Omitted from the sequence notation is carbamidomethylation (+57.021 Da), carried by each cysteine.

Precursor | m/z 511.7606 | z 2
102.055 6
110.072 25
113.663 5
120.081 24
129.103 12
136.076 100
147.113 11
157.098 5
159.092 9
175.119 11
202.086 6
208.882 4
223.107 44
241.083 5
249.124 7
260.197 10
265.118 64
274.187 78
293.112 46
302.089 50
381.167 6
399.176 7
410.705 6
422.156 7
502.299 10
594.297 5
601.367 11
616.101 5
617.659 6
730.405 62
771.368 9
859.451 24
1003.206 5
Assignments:
175.119 → y1
274.187 → y2
502.299 → y4
601.367 → y5
730.405 → y6
859.451 → y7
293.112 → b2
422.156 → b3
265.118 → a2
102.055 → imm E
136.076 → imm Y
Best candidate: YEEVLDVR [0.99]
Modified residues: none; Calculated mass: 1021.5080 Da; Precursor error: -1.3 ppm; Intensity explained: 61%; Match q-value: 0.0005; Precursor neutral mass: 1021.507 Da; Order not fixed by the main ion series: L5-D6

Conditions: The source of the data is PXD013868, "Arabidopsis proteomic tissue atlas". Source organism: Arabidopsis thaliana. Experimental condition: strain: Columbia-0; genotype: wild type. For digestion, trypsin was used. Instrument used: Q Exactive HF. Fragmentation used: HCD.